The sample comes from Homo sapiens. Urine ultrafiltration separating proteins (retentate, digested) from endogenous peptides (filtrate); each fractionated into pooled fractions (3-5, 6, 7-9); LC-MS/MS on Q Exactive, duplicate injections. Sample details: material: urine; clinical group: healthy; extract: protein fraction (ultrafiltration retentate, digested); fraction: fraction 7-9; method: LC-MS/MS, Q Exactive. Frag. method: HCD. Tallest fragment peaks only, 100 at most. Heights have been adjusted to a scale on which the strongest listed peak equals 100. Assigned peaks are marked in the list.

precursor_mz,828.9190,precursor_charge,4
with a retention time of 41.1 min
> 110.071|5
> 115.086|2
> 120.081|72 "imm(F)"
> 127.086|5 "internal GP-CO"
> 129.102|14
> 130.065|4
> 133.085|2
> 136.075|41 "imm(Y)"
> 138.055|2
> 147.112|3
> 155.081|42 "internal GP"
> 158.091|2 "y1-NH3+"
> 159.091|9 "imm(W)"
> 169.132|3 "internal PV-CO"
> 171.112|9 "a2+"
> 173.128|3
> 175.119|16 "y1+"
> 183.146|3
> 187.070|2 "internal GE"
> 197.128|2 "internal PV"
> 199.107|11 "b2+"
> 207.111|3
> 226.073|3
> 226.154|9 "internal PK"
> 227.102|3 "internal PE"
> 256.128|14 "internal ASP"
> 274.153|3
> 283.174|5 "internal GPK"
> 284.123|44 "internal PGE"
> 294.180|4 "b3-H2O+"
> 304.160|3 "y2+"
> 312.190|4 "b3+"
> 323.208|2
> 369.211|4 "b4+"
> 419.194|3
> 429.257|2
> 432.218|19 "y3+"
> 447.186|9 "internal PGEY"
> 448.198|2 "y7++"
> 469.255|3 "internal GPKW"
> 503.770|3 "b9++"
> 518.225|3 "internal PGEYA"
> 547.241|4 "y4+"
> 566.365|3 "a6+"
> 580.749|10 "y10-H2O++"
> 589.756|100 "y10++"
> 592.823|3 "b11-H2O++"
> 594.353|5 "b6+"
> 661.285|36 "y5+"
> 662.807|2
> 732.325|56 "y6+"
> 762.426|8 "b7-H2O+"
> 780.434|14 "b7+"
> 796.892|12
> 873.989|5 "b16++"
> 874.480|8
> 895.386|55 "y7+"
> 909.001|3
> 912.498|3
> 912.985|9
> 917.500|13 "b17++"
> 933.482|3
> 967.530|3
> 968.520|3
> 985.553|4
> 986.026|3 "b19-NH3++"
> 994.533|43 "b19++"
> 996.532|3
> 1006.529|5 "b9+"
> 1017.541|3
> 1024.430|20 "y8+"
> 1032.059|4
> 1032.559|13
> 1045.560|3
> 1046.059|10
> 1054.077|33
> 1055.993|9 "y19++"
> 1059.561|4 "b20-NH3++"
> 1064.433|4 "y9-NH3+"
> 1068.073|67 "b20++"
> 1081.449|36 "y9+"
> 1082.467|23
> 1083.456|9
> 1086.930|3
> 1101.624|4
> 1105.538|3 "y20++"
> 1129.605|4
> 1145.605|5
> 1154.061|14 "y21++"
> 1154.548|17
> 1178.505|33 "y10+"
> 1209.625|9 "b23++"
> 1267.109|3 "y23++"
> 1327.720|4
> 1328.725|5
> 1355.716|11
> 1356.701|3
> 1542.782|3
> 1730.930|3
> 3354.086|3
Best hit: TPLGPKWPEPVFGRLASPGFPGEYANDQER (99%)
Modifications: none | Molecular formula: C152H222N40O44 | Cleavages seen: 21 of 29 | Taxon: Homo sapiens